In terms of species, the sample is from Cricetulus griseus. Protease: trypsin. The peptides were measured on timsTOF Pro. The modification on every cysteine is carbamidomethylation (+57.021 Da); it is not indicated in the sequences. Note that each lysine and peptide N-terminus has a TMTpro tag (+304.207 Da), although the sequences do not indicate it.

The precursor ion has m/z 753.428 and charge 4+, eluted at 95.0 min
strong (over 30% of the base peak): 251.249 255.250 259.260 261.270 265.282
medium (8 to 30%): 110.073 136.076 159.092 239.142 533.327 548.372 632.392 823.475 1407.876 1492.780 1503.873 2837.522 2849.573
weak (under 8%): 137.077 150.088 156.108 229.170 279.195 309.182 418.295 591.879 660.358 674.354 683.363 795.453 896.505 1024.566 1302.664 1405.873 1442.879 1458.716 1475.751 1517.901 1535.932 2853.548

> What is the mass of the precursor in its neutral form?
Computed: 3009.683 Da. Method: (m/z − 1.00728) × 4.

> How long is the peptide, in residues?
Number of residues: 17.

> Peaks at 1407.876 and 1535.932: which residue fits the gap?
The gap amounts to 128.056; the matching residue is glutamine (Q) at residue mass 128.059.

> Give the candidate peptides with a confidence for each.
LDVYTQWHQQPQTTKPK
Probability correct: 0.99

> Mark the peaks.
imm H 110.07, imm Y 136.08, imm W 159.09, b1 418.30, b2 533.33, y2 548.37, y5²⁺ 591.88, b3 632.39, b8²⁺ 674.35, b4 795.45, b5 896.51, b6 1024.57, y7 1407.88, b9-NH3 1458.72, b9 1475.75, y8-H2O 1517.90, y8 1535.93

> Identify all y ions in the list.
y2, y5, y7 and y8.

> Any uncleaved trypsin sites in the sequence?
No missed sites.

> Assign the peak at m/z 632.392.
At m/z 632.392 the ion is b3, which denotes the first 3 residues (LDV), charge 1+.